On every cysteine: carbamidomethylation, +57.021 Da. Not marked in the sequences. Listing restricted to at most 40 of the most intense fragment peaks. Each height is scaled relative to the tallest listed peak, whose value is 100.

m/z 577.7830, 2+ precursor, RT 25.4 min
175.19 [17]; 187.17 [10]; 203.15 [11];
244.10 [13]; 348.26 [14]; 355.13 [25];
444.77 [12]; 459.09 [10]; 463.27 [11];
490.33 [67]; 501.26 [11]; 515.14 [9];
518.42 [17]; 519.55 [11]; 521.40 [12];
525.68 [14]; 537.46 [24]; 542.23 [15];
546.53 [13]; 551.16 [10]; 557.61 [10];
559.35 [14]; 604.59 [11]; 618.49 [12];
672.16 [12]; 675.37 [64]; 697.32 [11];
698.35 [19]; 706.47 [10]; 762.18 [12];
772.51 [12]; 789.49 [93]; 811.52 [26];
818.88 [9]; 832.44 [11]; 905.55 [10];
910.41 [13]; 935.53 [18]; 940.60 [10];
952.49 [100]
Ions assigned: 490.33 y4; 618.49 y5 +Q; 675.37 y6 +G; 789.49 y7 +N; 952.49 y8 +Y; 203.15 b2 +TT; 935.53 y8-NH3; 348.26 b3-H2O; 463.27 b4-NH3; 175.19 y1 or a2
Best match: TTYNGQPAFR
Certainty: very high
Precursor error: -0.2 ppm; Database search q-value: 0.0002; Precursor neutral mass: 1153.551 Da

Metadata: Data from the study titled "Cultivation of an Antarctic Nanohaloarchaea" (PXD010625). Sample conditions: run type: fraction series; organism: Candidatus Nanohaloarchaeum antarcticus with Halorubrum lacusprofundi (enrichment co-culture); material: cells (whole cell protein extract); extract: SDS-PAGE gel slice, in-gel trypsin digest; fraction: gel slice 95-175 kDa. Digest: trypsin. Spectra were acquired on Orbitrap Fusion Lumos. Fragment masses are of low resolution, good to about 0.5 m/z.